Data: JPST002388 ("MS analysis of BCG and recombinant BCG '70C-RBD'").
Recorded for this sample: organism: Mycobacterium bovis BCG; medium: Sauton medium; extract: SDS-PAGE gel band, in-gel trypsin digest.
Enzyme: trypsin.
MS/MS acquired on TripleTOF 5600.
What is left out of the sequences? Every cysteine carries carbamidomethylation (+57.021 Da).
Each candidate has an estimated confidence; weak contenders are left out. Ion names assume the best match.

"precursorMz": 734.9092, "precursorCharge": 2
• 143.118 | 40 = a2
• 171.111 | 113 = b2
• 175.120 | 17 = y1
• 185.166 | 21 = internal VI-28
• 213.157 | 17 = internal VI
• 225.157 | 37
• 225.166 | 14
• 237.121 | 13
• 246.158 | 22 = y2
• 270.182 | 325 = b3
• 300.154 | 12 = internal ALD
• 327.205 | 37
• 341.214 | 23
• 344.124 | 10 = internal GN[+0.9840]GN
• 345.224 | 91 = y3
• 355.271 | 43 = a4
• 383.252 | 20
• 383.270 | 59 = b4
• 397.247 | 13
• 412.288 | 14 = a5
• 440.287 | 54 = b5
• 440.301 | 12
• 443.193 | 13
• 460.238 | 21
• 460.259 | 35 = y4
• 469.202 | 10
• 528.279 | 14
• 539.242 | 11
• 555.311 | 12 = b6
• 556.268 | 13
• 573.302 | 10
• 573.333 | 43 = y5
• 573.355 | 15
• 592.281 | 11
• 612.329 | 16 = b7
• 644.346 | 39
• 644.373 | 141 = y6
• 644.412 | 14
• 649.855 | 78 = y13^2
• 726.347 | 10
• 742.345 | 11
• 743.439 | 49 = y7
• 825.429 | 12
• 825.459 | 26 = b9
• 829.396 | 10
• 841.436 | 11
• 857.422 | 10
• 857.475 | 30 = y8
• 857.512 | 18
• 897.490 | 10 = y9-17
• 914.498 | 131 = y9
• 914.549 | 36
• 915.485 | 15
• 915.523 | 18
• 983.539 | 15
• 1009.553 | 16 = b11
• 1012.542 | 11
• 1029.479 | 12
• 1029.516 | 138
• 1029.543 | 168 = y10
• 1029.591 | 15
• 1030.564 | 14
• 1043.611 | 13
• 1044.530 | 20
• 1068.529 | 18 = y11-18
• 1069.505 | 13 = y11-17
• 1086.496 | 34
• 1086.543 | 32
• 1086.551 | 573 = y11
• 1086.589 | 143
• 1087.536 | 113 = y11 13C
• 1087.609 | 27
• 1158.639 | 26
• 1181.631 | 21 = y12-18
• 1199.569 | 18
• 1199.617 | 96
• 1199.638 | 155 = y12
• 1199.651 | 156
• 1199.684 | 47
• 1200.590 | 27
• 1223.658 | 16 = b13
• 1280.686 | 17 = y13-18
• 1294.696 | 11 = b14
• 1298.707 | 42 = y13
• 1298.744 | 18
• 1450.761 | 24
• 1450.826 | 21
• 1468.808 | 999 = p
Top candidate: AVVIGN[+0.9840]GNVALDVAR (0.99)
Mods: deamidation on N6; Matched intensity: 72%; Cleavages seen: 13 of 14; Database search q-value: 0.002; Neutral mass: 1467.804 Da